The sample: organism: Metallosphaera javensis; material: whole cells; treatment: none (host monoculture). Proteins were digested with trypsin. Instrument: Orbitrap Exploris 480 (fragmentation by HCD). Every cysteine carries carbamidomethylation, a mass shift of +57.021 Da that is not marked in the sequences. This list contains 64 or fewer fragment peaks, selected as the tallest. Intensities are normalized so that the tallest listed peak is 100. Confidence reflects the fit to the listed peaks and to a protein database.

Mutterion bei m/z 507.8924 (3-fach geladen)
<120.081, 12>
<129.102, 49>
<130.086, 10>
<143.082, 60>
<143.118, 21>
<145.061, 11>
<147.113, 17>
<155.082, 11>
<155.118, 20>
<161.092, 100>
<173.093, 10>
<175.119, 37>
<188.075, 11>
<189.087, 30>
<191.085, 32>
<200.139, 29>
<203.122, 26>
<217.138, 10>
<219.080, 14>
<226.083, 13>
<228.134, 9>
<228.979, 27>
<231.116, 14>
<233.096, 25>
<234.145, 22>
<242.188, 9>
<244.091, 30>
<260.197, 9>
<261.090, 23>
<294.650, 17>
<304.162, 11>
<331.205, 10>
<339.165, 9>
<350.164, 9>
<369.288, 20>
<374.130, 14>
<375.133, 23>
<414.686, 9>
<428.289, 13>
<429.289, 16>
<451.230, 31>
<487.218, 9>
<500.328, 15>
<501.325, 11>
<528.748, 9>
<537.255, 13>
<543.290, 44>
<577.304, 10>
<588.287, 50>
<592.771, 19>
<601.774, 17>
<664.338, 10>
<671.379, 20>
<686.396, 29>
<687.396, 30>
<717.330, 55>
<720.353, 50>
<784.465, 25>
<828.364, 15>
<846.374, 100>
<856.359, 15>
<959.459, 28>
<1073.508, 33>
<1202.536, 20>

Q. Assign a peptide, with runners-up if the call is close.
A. TSMENIEEHFER (prob. 99%)

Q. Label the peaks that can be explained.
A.
| m/z | ion |
|---|---|
| 120.081 | Imm-F |
| 161.092 | a2 |
| 175.119 | y1 |
| 189.087 | b2 |
| 191.085 | int. SM-CO |
| 200.139 | int. NI-CO |
| 219.080 | int. SM |
| 226.083 | int. EN-H2O |
| 228.134 | int. NI |
| 233.096 | int. ME-CO |
| 244.091 | int. EN |
| 261.090 | int. ME |
| 294.650 | y4++ |
| 304.162 | y2 |
| 350.164 | y5-H2O++ |
| 375.133 | int. MEN |
| 414.686 | y6-H2O++ |
| 451.230 | y3 |
| 537.255 | y8++ |
| 588.287 | y4 |
| 592.771 | y9-H2O++ |
| 601.774 | y9++ |
| 717.330 | y5 |
| 828.364 | y6-H2O |
| 846.374 | y6 |
| 959.459 | y7 |
| 1073.508 | y8 |
| 1202.536 | y9 |

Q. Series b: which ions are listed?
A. b2.

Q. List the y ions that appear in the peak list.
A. y1, y2, y3, y4, y5, y6, y7, y8 and y9.